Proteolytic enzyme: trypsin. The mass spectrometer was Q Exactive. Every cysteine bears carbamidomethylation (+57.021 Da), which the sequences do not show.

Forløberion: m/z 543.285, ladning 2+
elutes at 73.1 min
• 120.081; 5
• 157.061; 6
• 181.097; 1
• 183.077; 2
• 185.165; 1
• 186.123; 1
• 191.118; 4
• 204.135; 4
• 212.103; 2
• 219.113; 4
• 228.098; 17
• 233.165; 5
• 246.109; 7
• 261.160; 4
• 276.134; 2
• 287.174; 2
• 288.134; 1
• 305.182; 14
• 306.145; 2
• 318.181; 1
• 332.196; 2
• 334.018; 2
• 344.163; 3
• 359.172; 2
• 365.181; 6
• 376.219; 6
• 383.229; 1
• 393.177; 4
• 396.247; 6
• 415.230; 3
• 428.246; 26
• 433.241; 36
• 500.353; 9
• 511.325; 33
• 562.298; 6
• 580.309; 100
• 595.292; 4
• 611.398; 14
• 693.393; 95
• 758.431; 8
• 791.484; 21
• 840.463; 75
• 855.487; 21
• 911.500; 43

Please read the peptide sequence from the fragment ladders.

The precursor m/z of 543.285 at charge 2+ translates to a neutral mass of 1084.555 Da.

y ions: C-terminus first, starting mass water plus a proton (19.018):
y2 204.135: +185.117 = possibly G + K (order not shown)
y3 305.182: +101.047 = T
y4 376.219: +71.037 = A
y5 433.241: +57.022 = G
y6 580.309: +147.068 = F
y7 693.393: +113.084 = L/I
y8 840.463: +147.070 = F
y9 911.500: +71.037 = A
MH+ minus the last y ion: 174.06 = tentatively S + S

b series | from N-terminus | start H+ (1.007):
b(n) 246.109: +245.102 = possibly M + N (order not shown)
b(n) 393.177: +147.068 = F

These singly charged ions give only part of the sequence: <174.06>AFLFGAT<185.117>. L stands for leucine or isoleucine, which have the same mass.

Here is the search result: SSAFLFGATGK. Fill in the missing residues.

174.06 = SS (calculated 174.064)
185.117 = GK (calculated 185.116)
Calculated mass 1084.555 Da; observed 1084.555 Da.

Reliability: 0.99
Peak labels: 204.135 is y2; 305.182 is y3; 376.219 is y4; 433.241 is y5; 580.309 is y6; 693.393 is y7; 840.463 is y8; 911.500 is y9; 246.109 is b3; 393.177 is b4; 186.123 is y2-H2O; 287.174 is y3-H2O; 415.230 is y5-H2O; 562.298 is y6-H2O; 157.061 is b2-H2O; 228.098 is b3-H2O; 365.181 is a4; 191.118 is int AF-CO; 219.113 is int AF; 233.165 is int FL-CO; 261.160 is int FL; 276.134 is int FGA; 288.134 is int SAF-H2O; 306.145 is int SAF; 318.181 is int LFG; 332.196 is int AFL; 120.081 is imm. F